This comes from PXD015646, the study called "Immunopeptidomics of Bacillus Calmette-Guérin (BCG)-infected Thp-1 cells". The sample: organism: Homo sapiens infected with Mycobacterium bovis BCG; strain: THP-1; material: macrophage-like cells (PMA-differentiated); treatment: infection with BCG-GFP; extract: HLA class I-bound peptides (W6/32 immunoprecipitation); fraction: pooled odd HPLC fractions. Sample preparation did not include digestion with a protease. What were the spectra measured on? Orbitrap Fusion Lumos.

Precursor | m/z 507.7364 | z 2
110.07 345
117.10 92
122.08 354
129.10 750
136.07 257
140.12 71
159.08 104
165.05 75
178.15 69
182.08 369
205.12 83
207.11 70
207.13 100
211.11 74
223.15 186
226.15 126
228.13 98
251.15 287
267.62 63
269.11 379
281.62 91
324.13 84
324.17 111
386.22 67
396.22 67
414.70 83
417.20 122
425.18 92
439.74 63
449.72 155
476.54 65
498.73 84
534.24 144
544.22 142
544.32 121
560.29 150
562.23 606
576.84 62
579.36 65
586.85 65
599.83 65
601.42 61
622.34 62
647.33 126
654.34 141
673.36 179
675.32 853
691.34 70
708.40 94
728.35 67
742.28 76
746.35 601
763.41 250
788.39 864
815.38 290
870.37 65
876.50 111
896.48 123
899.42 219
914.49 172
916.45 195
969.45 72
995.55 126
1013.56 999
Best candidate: DAHTHLASY
Confidence: 99%
Molecular formula: C44H63N13O15; Matched intensity: 40%; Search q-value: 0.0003; Observed mass: 1013.458 Da; Stretches of unproven order: D1-A2
Annotated peaks:
  110.07 H immonium
  136.07 Y immonium
  159.08 a2
  182.08 y1
  269.11 y2
  281.62 b5(2+)
  324.13 b3
  414.70 y7(2+)
  417.20 b8(2+)
  425.18 b4
  498.73 p-H2O(2+)
  534.24 a5
  544.22 b5-H2O
  562.23 b5
  647.33 a6
  675.32 b6
  691.34 y6
  728.35 b7-H2O
  746.35 b7
  815.38 b8-H2O